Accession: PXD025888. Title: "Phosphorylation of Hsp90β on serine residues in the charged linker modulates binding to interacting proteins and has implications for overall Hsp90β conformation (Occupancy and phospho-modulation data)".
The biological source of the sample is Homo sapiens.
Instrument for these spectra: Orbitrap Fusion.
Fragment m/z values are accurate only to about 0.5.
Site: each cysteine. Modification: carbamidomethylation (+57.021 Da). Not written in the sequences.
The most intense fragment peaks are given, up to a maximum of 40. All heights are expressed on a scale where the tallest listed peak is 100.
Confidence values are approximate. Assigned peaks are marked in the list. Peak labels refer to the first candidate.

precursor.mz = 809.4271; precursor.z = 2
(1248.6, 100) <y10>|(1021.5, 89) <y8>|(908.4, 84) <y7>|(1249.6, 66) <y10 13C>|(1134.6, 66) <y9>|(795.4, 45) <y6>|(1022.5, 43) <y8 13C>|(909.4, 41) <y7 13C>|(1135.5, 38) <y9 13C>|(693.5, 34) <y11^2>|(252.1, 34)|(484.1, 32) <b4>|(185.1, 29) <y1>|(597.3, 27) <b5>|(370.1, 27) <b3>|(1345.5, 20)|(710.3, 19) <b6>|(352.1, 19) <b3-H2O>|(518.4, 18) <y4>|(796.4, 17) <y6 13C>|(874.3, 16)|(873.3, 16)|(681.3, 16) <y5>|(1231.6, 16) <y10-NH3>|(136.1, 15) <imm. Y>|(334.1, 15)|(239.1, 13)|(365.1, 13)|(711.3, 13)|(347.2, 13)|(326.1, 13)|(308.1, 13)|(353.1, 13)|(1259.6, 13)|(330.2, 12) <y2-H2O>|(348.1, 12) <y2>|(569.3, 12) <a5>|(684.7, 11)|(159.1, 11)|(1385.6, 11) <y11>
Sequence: MTHNLLLNYGLYR[+10.0083]
Match probability: 99%
Competing matches: none
Chemical formula: C67[13C]6H114N16[15N]4O19S
Theoretical neutral mass: 1616.8373 Da
Measured neutral mass: 1616.840 Da